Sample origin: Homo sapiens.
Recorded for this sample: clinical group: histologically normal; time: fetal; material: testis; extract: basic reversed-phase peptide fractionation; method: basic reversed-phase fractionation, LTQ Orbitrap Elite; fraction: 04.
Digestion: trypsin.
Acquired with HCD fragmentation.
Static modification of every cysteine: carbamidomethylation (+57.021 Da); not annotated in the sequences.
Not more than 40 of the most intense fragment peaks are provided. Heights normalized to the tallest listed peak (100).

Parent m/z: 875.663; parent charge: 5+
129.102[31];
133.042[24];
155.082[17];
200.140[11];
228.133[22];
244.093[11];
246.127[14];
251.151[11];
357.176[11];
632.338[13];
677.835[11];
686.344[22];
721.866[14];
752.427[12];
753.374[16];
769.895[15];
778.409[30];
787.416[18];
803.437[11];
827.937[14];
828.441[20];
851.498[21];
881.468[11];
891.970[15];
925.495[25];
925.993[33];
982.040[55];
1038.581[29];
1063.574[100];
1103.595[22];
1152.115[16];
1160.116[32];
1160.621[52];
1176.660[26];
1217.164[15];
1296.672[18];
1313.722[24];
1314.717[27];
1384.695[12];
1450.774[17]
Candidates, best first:
* (+43.01)-KLGDFAKPENIDLAVQCLNELITNALHHIPDVITYLSR (0.90)
Modified residues: carbamylation on the N-terminus
Chemical formula: C195H313N53O59S
Monoisotopic mass: 4373.2842 Da
Explained intensity: 78%
Backbone bonds with an ion: 15 of 37
Protein match: Squalene synthase (FDFT1, P37268)
Protein's organism: Homo sapiens
Precursor neutral mass: 4373.279 Da
Residues the ladder does not order: K1-K7, P8-D12, L13-A14, C17-L18, N19-E20, T23-L26, P30-D31, I33-R38
Annotated peaks: C(cam) immonium at 133.04, AK internal at 200.14, NI internal at 228.13, EN internal at 244.09, LH internal at 251.15, ENI internal at 357.18, b12-NH3++ at 677.84, b12++ at 686.34, y6 at 752.43, b14-NH3++ at 769.90, b14++ at 778.41, b7 at 803.44, b15++ at 827.94, b15++ iso1 at 828.44, y7 at 851.50, b16++ at 891.97, y16++ at 925.50, y16++ iso1 at 925.99, y17++ at 982.04, y18++ at 1038.58, y9 at 1063.57, y20++ at 1160.12, y20++ iso1 at 1160.62, y10 at 1176.66, y22++ at 1296.67, y11 at 1313.72, y11 iso1 at 1314.72, y12 at 1450.77